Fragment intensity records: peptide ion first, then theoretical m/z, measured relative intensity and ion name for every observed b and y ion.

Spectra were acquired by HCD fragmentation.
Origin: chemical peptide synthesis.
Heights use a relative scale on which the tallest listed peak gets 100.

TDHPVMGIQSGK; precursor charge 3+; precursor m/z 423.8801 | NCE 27
(147.11 13) [y1+]
(204.13 20) [y2+]
(210.12 4) [y4++]
(217.08 2) [b2+]
(266.66 3) [y5++]
(275.63 5) [b5++]
(291.17 50) [y3+]
(341.15 1) [b6++]
(354.14 54) [b3+]
(360.69 1) [y7++]
(369.67 4) [b7++]
(419.22 59) [y4+]
(451.19 13) [b4+]
(458.75 5) [y9++]
(527.28 1) [y10++]
(532.31 9) [y5+]
(550.26 80) [b5+]
(562.26 3) [b11++]
(584.79 4) [y11++]
(589.33 100) [y6+]
(681.30 8) [b6+]
(720.37 24) [y7+]
(738.32 74) [b7+]
(819.44 2) [y8+]
(851.41 8) [b8+]
(916.49 11) [y9+]

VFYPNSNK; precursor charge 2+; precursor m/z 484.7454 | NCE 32
(147.11 2) [y1+]
(247.14 48) [b2+]
(261.16 4) [y2+]
(280.15 9) [y5++]
(348.19 11) [y3+]
(361.68 11) [y6++]
(410.21 2) [b3+]
(462.23 9) [y4+]
(559.28 100) [y5+]
(722.35 79) [y6+]
(869.42 19) [y7+]

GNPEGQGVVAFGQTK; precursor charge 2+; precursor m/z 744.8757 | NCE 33
(147.11 9) [y1+]
(172.07 14) [b2+]
(248.16 18) [y2+]
(269.12 9) [b3+]
(376.22 5) [y3+]
(398.17 4) [b4+]
(433.24 41) [y4+]
(455.19 4) [b5+]
(580.31 36) [y5+]
(583.25 5) [b6+]
(640.27 2) [b7+]
(651.35 55) [y6+]
(659.34 100) [y13++]
(739.34 4) [b8+]
(750.41 49) [y7+]
(838.41 1) [b9+]
(849.48 10) [y8+]
(906.50 50) [y9+]
(1034.56 8) [y10+]
(1091.58 47) [y11+]
(1220.63 11) [y12+]
(1317.68 7) [y13+]

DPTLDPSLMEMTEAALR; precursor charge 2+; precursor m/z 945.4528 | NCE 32
(175.12 6) [y1+]
(213.09 15) [b2+]
(288.20 2) [y2+]
(314.13 38) [b3+]
(359.24 3) [y3+]
(427.22 16) [b4+]
(430.28 8) [y4+]
(542.25 23) [b5+]
(559.32 2) [y5+]
(660.37 6) [y6+]
(674.83 6) [y12++]
(791.41 11) [y7+]
(839.41 1) [b8+]
(920.45 12) [y8+]
(1051.49 20) [y9+]
(1164.58 8) [y10+]
(1251.61 9) [y11+]
(1348.66 100) [y12+]
(1463.69 30) [y13+]
(1576.77 6) [y14+]
(1677.82 2) [y15+]

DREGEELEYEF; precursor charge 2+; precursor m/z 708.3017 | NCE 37
(166.09 53) [y1+]
(272.14 4) [b2+]
(295.13 2) [y2+]
(358.65 2) [b6++]
(401.18 4) [b3+]
(458.19 2) [y3+]
(587.24 14) [b5+]
(716.28 55) [b6+]
(829.37 31) [b7+]
(958.41 100) [b8+]
(1121.47 13) [b9+]
(1250.52 7) [b10+]

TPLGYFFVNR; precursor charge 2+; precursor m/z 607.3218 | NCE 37
(175.12 14) [y1+]
(199.11 24) [b2+]
(289.16 6) [y2+]
(312.19 6) [b3+]
(369.21 6) [b4+]
(388.23 6) [y3+]
(535.30 20) [y4+]
(556.80 2) [y9++]
(682.37 35) [y5+]
(845.43 20) [y6+]
(902.45 100) [y7+]
(1015.54 50) [y8+]
(1112.59 4) [y9+]

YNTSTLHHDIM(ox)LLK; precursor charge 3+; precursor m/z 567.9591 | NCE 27
(147.11 5) [y1+]
(260.20 3) [y2+]
(278.11 25) [b2+]
(379.16 3) [b3+]
(443.25 7) [y7++]
(511.78 7) [y8++]
(618.84 11) [y10++]
(633.40 3) [y5+]
(662.36 29) [y11++]
(665.30 3) [b11++]
(712.88 100) [y12++]
(721.84 2) [b12++]
(769.90 54) [y13++]
(885.49 6) [y7+]
(1022.55 3) [y8+]

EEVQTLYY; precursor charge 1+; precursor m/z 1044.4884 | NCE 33
(259.09 100) [b2+]
(345.14 33) [y2+]
(358.16 56) [b3+]
(458.23 8) [y3+]
(486.22 18) [b4+]
(587.27 38) [b5+]
(700.35 14) [b6+]

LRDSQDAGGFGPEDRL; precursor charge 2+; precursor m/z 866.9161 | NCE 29
(270.19 6) [b2+]
(288.20 34) [y2+]
(385.22 13) [b3+]
(403.23 16) [y3+]
(472.25 2) [b4+]
(600.31 2) [b5+]
(629.33 3) [y5+]
(686.35 6) [y6+]
(715.34 46) [b6+]
(786.37 4) [b7+]
(801.37 14) [b15++]
(810.37 100) [y15++]
(833.42 3) [y7+]
(843.40 3) [b8+]
(890.44 3) [y8+]
(900.42 3) [b9+]
(947.46 7) [y9+]
(1018.50 36) [y10+]
(1047.49 6) [b10+]
(1104.51 5) [b11+]
(1133.52 4) [y11+]
(1261.58 2) [y12+]
(1330.60 8) [b13+]
(1348.61 7) [y13+]
(1445.63 13) [b14+]
(1463.64 6) [y14+]

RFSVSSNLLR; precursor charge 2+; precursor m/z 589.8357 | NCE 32
(175.12 100) [y1+]
(288.20 7) [y2+]
(304.18 3) [b2+]
(389.70 3) [b7++]
(391.21 2) [b3+]
(401.29 3) [y3+]
(446.24 10) [b8++]
(490.28 6) [b4+]
(502.78 4) [b9++]
(577.31 6) [b5+]
(602.36 7) [y5+]
(664.34 7) [b6+]
(689.39 11) [y6+]
(778.38 41) [b7+]
(788.46 6) [y7+]
(875.49 21) [y8+]
(891.47 34) [b8+]
(1004.55 41) [b9+]
(1022.56 36) [y9+]

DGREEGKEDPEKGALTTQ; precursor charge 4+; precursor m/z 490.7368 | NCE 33
(147.08 100) [y1+]
(248.12 19) [y2+]
(329.16 2) [b3+]
(386.68 5) [b7++]
(451.20 23) [b8++]
(458.20 4) [b4+]
(476.55 2) [b13+++]
(500.23 12) [b14+++]
(508.72 99) [b9++]
(537.93 6) [b15+++]
(557.24 4) [b10++]
(571.61 4) [b16+++]
(587.24 12) [b5+]
(596.63 2) [y16+++]
(605.29 3) [b17+++]
(621.77 13) [b11++]
(644.26 9) [b6+]
(685.81 7) [b12++]
(714.32 3) [b13++]
(749.84 10) [b14++]
(772.36 5) [b7+]
(806.38 5) [b15++]
(856.91 3) [b16++]
(901.40 2) [b8+]
(1016.43 8) [b9+]

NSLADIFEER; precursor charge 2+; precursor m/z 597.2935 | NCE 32
(175.12 8) [y1+]
(202.08 28) [b2+]
(304.16 13) [y2+]
(315.17 29) [b3+]
(386.20 3) [b4+]
(433.20 6) [y3+]
(501.23 3) [b5+]
(580.27 30) [y4+]
(693.36 33) [y5+]
(808.38 52) [y6+]
(879.42 100) [y7+]
(992.50 29) [y8+]
(1079.54 3) [y9+]

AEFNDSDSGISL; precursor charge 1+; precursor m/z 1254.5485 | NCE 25
(201.09 4) [b2+]
(219.13 2) [y2+]
(348.16 4) [b3+]
(462.20 6) [b4+]
(476.27 4) [y5+]
(577.23 22) [b5+]
(591.30 3) [y6+]
(664.26 14) [b6+]
(678.33 8) [y7+]
(779.28 36) [b7+]
(793.36 4) [y8+]
(866.32 26) [b8+]
(907.40 10) [y9+]
(923.34 69) [b9+]
(1036.42 100) [b10+]
(1054.47 12) [y10+]
(1123.45 30) [b11+]

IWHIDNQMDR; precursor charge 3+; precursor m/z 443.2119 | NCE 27
(175.12 30) [y1+]
(211.10 2) [y3++]
(275.13 3) [y4++]
(290.15 48) [y2+]
(300.17 3) [b2+]
(332.15 1) [y5++]
(333.17 10) [b5++]
(390.20 20) [b6++]
(421.19 100) [y3+]
(437.23 42) [b3+]
(454.22 1) [b7++]
(514.73 33) [y8++]
(549.24 20) [y4+]
(607.77 59) [y9++]
(663.29 14) [y5+]
(665.34 15) [b5+]
(778.31 16) [y6+]
(779.38 15) [b6+]
(891.40 23) [y7+]
(907.44 7) [b7+]